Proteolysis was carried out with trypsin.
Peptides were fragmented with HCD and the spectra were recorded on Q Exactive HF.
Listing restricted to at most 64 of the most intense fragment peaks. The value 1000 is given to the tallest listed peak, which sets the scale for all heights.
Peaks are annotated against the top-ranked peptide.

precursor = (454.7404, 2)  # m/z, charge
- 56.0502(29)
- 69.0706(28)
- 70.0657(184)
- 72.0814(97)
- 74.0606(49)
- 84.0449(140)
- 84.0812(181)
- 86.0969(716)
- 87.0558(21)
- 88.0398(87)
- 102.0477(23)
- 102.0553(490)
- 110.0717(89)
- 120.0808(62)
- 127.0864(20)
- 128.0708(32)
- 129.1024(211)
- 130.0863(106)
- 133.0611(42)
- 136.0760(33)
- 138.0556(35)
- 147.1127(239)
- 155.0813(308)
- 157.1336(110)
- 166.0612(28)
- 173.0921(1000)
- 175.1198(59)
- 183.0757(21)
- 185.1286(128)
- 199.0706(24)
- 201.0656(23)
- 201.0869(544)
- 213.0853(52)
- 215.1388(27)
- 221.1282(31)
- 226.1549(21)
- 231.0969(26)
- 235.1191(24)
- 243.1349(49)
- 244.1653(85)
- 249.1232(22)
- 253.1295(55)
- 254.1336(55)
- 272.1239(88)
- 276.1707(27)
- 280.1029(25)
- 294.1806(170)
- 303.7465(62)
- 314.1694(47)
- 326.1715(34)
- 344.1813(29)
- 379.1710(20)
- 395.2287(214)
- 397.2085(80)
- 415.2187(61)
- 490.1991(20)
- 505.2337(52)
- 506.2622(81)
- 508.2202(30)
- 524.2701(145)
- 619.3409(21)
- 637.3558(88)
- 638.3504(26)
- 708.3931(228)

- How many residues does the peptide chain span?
  Peptide length = 8 residues.

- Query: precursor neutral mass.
  That works out to 907.466 Da: (m/z − 1.00728) × 2.

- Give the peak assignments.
    74.0606 imm. T
  84.0449 imm. E-18
  84.0812 imm. K-17
  86.0969 imm. L/I
  102.0553 imm. E
  120.0808 imm. F
  129.1024 y1-18
  130.0863 y1-17
  147.1127 y1
  157.1336 internal-AL-28
  173.0921 a2
  183.0757 b2-18
  185.1286 internal-AL
  201.0869 b2
  213.0853 internal-ET-18
  215.1388 internal-LE-28
  221.1282 internal-TF-28
  231.0969 internal-ET
  243.1349 internal-LE
  249.1232 internal-TF
  272.1239 b3
  276.1707 y2-18
  294.1806 y2
  314.1694 internal-EAL
  326.1715 internal-LET-18
  344.1813 internal-LET
  395.2287 y3
  415.2187 internal-ALET
  506.2622 y4-18
  524.2701 y4
  619.3409 y5-18
  637.3558 y5
  708.3931 y6

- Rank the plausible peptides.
  #1 AEALETFK: very strong, 99%

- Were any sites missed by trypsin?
  It has none.

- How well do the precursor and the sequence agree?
  The calculated m/z comes out at 454.7398, for an error of +1.3 ppm.

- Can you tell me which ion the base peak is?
  The peak at m/z 173.0921 comes from a2, that is, the first 2 residues (AE), charge 1+, minus CO.

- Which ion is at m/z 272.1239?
  The signal at m/z 272.1239 is annotated b3: the first 3 residues (AEA), charge 1+.